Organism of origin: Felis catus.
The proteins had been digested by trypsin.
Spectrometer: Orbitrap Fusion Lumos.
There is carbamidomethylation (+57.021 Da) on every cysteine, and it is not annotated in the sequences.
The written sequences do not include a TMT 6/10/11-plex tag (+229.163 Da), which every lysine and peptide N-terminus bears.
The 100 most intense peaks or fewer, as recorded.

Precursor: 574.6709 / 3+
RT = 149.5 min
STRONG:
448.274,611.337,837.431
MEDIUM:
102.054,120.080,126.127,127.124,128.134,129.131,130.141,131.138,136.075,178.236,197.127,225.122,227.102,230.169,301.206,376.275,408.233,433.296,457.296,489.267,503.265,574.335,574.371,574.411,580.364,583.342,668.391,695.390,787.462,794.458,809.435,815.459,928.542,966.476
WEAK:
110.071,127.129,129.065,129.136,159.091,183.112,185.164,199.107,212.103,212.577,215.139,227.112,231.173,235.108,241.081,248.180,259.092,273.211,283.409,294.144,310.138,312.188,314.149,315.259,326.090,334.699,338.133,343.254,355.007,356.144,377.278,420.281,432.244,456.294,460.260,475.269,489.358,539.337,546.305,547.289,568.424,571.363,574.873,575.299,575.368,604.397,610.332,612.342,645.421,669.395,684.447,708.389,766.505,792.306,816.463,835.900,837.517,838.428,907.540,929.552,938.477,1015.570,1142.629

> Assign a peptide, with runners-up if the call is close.
LNPNFLVDFGK - confident, 99%

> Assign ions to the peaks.
b5 at 815.459, b4 at 668.391, y4 at 695.390, F immonium at 120.080, y2 at 433.296, y1 at 376.275, tag ion at 230.169, b2 at 457.296, y3 at 580.364, reporter ion at 127.124, reporter ion at 130.141, reporter ion at 131.138, y5 at 794.458, reporter ion at 129.131, reporter ion at 128.134, reporter ion at 126.127, b6 at 928.542, a5 at 787.462, b5 13C at 816.463, b8 at 1142.629, b1 at 343.254, reporter ion at 129.136, y1 13C at 377.278, reporter ion at 127.129, tag ion 13C at 231.173, y6 at 907.540, b4 13C at 669.395, a1 at 315.259, b6 13C at 929.552

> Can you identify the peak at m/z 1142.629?
The ion b8 gives the peak at m/z 1142.629; it corresponds to the first 8 residues (LNPNFLVD), charge 1+.